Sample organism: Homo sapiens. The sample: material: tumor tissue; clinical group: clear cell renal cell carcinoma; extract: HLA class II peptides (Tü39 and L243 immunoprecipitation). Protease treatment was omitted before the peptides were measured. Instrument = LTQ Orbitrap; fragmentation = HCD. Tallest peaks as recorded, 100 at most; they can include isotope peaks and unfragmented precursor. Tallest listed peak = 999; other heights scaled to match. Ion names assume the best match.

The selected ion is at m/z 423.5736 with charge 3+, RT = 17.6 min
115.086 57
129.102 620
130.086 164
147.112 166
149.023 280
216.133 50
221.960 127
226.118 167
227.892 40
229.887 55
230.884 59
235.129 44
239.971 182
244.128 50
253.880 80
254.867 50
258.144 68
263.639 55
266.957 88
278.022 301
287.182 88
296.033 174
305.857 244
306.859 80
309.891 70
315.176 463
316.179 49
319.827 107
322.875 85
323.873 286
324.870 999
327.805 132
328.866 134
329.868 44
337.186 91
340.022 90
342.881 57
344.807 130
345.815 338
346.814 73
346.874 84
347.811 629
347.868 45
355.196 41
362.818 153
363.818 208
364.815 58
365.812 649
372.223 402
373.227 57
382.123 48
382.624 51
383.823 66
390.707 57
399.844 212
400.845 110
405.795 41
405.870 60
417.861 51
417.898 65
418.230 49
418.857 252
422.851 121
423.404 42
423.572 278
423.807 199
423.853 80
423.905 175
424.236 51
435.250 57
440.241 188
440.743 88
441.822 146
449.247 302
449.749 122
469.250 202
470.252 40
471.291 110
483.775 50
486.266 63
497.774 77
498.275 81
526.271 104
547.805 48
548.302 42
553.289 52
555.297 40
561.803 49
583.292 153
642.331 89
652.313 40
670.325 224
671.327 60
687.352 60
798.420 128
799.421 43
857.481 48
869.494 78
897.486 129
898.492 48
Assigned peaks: 147.112 -> y1+ +K, 372.223 -> y3+ +PQ, 471.291 -> y4+ +V, 857.481 -> y9+, 315.176 -> b3+ +RSA, 469.250 -> b5+ +PG, 235.129 -> b5++, 526.271 -> b6+ +G, 263.639 -> b6++, 583.292 -> b7+ +G, 670.325 -> b8+ +S, 798.420 -> b9+ +K, 897.486 -> b10+ +V, 449.247 -> b10++, 497.774 -> b11++ +P, 561.803 -> b12++ +Q, 129.102 -> y1-H2O+, 130.086 -> y1-NH3+, 258.144 -> y2-NH3+, 355.196 -> y3-NH3+, 652.313 -> b8-H2O+, 390.707 -> b9-H2O++, 440.241 -> b10-H2O++, 553.289 -> b12-NH3++, 287.182 -> a3+, 498.275 -> a6+, 555.297 -> a7+, 642.331 -> a8+, 869.494 -> a10+, 417.898 -> p-NH3+++, 423.572 -> p+++, 226.118 -> APG internal, 316.179 -> b3+ M+1, 373.227 -> y3+ M+1, 418.230 -> p-NH3+++ M+1, 423.905 -> p+++ M+1, 424.236 -> p+++ M+2, 440.743 -> b10-H2O++ M+1, 449.749 -> b10++ M+1, 470.252 -> b5+ M+1, 671.327 -> b8+ M+1, 799.421 -> b9+ M+1, 898.492 -> b10+ M+1
Rank 1: RSAPGGGSKVPQK (confidence 99%)
Chemical formula: C53H93N19O17 | Explained intensity: 40% | Bond coverage: 10 of 12 | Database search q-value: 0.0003 | Species: Homo sapiens | Precursor neutral mass: 1267.699 Da | Residues whose order the peaks leave open: R1-A3